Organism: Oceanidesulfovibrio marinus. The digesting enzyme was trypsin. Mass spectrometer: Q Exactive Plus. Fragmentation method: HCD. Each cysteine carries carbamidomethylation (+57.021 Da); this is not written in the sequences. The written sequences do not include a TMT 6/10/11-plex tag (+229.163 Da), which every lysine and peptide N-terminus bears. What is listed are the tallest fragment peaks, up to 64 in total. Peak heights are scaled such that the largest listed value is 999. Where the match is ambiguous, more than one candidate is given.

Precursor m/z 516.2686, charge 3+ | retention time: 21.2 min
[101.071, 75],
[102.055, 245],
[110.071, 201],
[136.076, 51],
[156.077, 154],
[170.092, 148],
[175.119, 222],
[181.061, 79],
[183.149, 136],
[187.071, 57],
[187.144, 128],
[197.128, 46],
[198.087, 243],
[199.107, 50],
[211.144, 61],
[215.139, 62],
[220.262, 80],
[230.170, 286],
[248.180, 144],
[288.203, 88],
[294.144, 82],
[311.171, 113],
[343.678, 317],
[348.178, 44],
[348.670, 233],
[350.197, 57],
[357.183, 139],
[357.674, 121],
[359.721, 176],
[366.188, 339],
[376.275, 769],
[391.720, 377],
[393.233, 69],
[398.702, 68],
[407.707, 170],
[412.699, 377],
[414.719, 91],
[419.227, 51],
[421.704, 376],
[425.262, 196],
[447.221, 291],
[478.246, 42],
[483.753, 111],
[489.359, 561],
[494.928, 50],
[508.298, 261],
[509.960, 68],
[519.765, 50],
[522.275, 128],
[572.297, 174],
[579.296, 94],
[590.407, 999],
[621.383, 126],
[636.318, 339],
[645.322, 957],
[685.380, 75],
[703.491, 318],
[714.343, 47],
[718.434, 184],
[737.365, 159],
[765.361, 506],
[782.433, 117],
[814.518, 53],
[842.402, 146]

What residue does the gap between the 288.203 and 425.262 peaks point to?
Difference 137.059, in line with histidine (H) (residue mass 137.059).

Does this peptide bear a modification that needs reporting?
Yes, it has oxidation on M8.

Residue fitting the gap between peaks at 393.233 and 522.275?
Gap 129.042: glutamate (E), residue mass 129.043.

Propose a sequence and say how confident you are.
YEGGEPLM[+15.9949]HIR (confidence 0.99)

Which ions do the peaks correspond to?
102.055 (immonium E), 110.071 (immonium H), 136.076 (immonium Y), 175.119 (y1), 230.170 (tag ion), 288.203 (y2), 359.721 (y6-CH4SO^2), 391.720 (y6^2), 393.233 (b1), 425.262 (y3), 508.298 (y4-CH4SO), 522.275 (b2), 572.297 (y4), 579.296 (b3), 621.383 (y5-CH4SO), 636.318 (b4), 685.380 (y5), 718.434 (y6-CH4SO), 737.365 (a5), 765.361 (b5), 782.433 (y6)

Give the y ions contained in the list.
y1, y2, y3, y4, y5 and y6.

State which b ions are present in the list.
b1, b2, b3, b4 and b5.

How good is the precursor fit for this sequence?
The m/z calculates to 516.2677, so the error is +1.8 ppm.

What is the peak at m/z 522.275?
The peak at m/z 522.275 is assigned to b2, which represents the first 2 residues (YE), charge 1+.